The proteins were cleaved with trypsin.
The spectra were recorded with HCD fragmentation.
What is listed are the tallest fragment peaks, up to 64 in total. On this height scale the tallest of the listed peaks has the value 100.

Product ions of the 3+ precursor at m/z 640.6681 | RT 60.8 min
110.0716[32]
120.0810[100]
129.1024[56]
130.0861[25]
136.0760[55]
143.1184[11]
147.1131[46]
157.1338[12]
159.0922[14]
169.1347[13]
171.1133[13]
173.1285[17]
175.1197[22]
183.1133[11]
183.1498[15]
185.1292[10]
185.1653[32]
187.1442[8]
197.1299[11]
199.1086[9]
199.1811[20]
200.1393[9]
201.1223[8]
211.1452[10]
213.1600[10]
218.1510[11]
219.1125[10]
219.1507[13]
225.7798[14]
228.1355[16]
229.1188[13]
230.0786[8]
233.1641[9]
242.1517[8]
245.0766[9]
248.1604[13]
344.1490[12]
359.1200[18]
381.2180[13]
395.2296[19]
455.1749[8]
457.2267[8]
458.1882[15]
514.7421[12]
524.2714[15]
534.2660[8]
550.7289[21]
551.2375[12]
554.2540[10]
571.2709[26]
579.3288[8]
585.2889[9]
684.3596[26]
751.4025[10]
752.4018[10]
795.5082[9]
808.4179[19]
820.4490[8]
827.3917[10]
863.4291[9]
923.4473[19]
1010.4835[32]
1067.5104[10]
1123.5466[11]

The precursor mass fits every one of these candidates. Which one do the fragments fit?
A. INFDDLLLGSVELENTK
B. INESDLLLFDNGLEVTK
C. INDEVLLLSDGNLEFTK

Chosen: C (INDEVLLLSDGNLEFTK). Series b and y, matched ions: 3 for A, 3 for B and 12 for C.

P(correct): 99%
Marked peaks:
- F immonium, 120.0810
- y1-18, 129.1024
- y1, 147.1131
- y9, 1010.4835
- b6, 684.3596
- b5, 571.2709
- y1-17, 130.0861
- y3, 395.2296
- y8, 923.4473
- y7, 808.4179
- int(NDE), 359.1200
- b2, 228.1355
- int(NDEV), 458.1882
- y4, 524.2714
- y2, 248.1604
- y10, 1123.5466
- b5-17, 554.2540
- y6, 751.4025
- a2, 200.1393
- b4-17, 455.1749
- int(DEVL), 457.2267